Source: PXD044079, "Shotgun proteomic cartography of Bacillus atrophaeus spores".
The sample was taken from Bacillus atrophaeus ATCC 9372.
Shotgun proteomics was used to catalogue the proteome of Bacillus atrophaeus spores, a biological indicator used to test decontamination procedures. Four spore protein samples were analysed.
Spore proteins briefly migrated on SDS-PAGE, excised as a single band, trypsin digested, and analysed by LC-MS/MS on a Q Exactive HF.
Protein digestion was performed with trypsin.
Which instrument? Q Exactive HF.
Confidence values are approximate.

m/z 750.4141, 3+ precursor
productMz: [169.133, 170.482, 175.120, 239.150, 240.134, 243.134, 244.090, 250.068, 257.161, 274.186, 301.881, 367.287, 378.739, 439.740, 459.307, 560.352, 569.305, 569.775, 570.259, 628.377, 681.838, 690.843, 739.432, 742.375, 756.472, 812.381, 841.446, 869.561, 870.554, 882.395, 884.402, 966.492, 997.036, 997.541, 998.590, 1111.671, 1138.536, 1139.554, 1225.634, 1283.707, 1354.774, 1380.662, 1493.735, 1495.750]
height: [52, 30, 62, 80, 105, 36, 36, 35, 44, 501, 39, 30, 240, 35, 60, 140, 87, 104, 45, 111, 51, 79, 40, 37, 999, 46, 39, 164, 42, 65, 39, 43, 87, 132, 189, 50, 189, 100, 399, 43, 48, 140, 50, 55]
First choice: KQPSQPASAAGDIEIPVTGVRK
Posterior probability: 90%
Modified residues: none | Chemical formula: C97H165N29O32 | Monoisotopic mass: 2248.2175 Da | Matched intensity: 65% | Backbone bonds with an ion: 10 of 21 | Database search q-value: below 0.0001 | Organism: Bacillus atrophaeus | Precursor neutral mass: 2248.220 Da
Matched peaks: b2-H2O at 239.150, b2-NH3 at 240.134, internal IE at 243.134, internal AGD at 244.090, b2 at 257.161, y7++ at 378.739, y4 at 459.307, y5 at 560.352, b5 at 569.305, b12++ at 569.775, b14-H2O++ at 681.838, b14++ at 690.843, y7-NH3 at 739.432, y7 at 756.472, y8 at 869.561, b10 at 966.492, y20++ at 997.036, y20++ iso1 at 997.541, y9 at 998.590, y10 at 1111.671, b12 at 1138.536, y12 at 1283.707, y13 at 1354.774, b14 at 1380.662, b15 at 1493.735